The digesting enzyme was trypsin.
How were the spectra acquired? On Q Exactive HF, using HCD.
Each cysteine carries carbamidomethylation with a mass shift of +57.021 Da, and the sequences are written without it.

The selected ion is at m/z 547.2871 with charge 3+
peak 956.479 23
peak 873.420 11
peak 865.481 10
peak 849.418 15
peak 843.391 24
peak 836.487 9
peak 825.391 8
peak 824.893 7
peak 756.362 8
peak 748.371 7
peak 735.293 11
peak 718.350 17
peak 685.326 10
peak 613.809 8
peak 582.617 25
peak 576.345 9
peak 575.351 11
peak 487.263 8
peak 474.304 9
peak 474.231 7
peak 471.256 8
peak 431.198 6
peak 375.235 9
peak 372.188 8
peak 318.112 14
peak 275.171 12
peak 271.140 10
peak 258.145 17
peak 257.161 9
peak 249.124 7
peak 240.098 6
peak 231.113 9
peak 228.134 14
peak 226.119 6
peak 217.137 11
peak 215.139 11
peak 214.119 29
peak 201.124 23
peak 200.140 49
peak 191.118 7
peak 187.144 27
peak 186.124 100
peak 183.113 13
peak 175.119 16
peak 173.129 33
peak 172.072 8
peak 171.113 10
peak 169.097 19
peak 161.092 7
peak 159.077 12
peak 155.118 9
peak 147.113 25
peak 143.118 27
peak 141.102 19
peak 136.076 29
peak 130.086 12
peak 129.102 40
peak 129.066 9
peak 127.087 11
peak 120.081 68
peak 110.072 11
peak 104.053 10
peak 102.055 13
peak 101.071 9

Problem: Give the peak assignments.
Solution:
imm Q 101.071
imm H 110.072
y1-H2O 129.102
y1-NH3 130.086
y1 147.113
a2 186.124
b2 214.119
y2-H2O 257.161
y2-NH3 258.145
internal-GNV 271.140
y2 275.171
y3-H2O 372.188
b5 471.256
y12++ 613.809
y6 685.326
y7 756.362
y8-H2O 825.391
y8 843.391
y9 956.479

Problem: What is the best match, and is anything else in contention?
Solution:
1. NVSLGNVLSAHSADQK (near certain, 99%)

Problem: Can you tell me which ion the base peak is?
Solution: Peak m/z 186.124 -> a2: the first 2 residues (NV), charge 1+, minus CO.

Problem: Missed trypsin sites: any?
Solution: No.

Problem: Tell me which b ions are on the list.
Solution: b2 and b5.

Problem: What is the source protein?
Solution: Dipeptidyl peptidase 3 (LOC116306260, A0A6P8IXL7, Actinia tenebrosa), residues 419 to 434.